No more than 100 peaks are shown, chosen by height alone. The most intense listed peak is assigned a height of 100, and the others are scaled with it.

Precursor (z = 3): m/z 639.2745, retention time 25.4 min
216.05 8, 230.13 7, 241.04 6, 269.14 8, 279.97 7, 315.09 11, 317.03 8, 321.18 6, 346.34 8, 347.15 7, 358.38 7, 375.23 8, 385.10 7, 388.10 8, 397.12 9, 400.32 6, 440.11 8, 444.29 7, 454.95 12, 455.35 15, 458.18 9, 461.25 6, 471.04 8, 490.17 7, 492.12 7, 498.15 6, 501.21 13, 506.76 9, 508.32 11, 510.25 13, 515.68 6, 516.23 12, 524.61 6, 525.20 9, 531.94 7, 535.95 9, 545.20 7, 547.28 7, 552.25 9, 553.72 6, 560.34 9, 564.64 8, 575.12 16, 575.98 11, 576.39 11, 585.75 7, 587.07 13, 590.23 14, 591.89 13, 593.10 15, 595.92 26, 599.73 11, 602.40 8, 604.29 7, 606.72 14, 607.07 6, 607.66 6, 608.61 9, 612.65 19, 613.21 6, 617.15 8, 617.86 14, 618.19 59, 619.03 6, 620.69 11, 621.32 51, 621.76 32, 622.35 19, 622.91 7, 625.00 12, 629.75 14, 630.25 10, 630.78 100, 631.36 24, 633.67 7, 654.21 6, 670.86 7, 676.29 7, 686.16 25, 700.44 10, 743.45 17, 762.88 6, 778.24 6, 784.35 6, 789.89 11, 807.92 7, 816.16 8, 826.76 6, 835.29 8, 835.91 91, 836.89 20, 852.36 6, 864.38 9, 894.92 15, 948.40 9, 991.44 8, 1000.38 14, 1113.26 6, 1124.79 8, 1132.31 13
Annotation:
  440.11 b8 2+
  454.95 y8 2+
  575.12 y5
  612.65 y11 2+
  676.29 b6-NH3
  686.16 y12 2+
  835.29 y15 2+
Ranking:
  VM[+15.9949]GQNM[+15.9949]VSESDMGKDKQ [90%]
Error: -5.5 ppm
Matched intensity: 8%
Cleavages seen: 6 of 16
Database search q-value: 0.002
Source protein: NAD-dependent epimerase/dehydratase domain-containing protein (AB1Y20_003681, A0AB34J5H8)
Residues: 348-364
Protein's organism: Prymnesium parvum
Precursor neutral mass: 1914.802 Da
Stretches of unproven order: V1-M2, G3-N5, V7-S8, S10-M12, G13-Q17

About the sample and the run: Material from Prymnesium parvum was analysed. Protease: trypsin. Fragment spectra were generated by CID and measured on Orbitrap Fusion. Fragment masses are of low resolution, good to about 0.5 m/z.